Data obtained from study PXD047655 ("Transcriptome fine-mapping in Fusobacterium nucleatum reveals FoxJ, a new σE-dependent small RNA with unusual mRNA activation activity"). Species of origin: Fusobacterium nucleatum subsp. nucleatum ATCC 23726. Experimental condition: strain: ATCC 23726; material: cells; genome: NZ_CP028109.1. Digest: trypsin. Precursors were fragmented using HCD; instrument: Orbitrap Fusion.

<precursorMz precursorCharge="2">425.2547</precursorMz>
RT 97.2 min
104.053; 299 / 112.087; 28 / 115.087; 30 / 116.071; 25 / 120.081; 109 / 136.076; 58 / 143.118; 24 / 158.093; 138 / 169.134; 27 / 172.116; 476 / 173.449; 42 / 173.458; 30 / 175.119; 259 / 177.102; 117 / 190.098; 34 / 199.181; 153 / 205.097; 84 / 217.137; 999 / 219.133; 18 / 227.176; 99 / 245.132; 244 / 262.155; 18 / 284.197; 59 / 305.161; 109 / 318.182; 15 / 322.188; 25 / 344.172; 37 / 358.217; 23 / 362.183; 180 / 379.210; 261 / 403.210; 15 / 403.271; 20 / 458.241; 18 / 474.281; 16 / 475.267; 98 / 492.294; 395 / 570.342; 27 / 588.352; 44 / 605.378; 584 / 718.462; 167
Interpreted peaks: 175.119 (y1), 322.188 (y2), 379.210 (y3), 492.294 (y4), 605.378 (y5), 718.462 (y6), 245.132 (b2), 358.217 (b3), 158.093 (y1-NH3), 305.161 (y2-NH3), 362.183 (y3-NH3), 474.281 (y4-H2O), 475.267 (y4-NH3), 588.352 (y5-NH3), 217.137 (a2), 177.102 (internal GF-CO), 199.181 (internal LL-CO), 205.097 (internal GF), 227.176 (internal LL), 284.197 (internal LLG), 318.182 (internal LGF), 104.053 (Imm-M), 112.087 (Imm-R-NH3), 120.081 (Imm-F)
Possible identities:
1. MLLLGFR: 0.99
Modified residues: none; Molecular formula: C40H68N10O8S; Theoretical neutral mass: 848.4942 Da; Mass error: +0.7 ppm; Explained intensity: 83%; Backbone bonds with an ion: 6 of 6; Organism: Fusobacterium nucleatum; Observed mass: 848.495 Da